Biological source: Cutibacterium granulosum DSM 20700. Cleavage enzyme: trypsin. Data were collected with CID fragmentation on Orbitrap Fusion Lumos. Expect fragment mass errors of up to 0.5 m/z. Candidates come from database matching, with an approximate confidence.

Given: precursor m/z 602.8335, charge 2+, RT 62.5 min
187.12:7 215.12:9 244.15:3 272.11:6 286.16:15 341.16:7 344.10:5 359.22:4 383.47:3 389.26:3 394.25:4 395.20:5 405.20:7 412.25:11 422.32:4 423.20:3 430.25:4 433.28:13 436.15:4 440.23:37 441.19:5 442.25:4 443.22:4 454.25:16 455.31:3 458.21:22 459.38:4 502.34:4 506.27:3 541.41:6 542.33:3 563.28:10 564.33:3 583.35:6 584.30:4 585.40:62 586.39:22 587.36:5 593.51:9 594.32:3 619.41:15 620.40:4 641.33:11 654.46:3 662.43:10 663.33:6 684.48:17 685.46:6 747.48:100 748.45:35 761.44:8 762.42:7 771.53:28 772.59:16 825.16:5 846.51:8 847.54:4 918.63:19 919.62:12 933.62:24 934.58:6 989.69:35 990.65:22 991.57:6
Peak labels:
- 747.48: y7
- 440.23: b5-H2O
- 748.45: y7 iso1
- 933.62: y9
- 458.21: b5
- 846.51: y8
- 341.16: b4-H2O
- 272.11: b3
- 934.58: y9 iso1
- 441.19: b5-H2O iso1
- 847.54: y8 iso1
- 459.38: b5 iso1
- 359.22: b4
- 430.25: a5
- 244.15: a3
- 654.46: b7
Likeliest peptide: DGVSVPVFGTVK (prob. 0.90)
Error: +2.1 ppm
Explained intensity: 36%
Backbone bonds with an ion: 4 of 11
Protein: Succinate--CoA ligase [ADP-forming] subunit alpha (sucD, U1EX27)
Protein positions: 52-63
Taxon: Cutibacterium granulosum
Measured neutral mass: 1203.652 Da
Order not fixed by the main ion series: D1-V3, P6-V7, F8-K12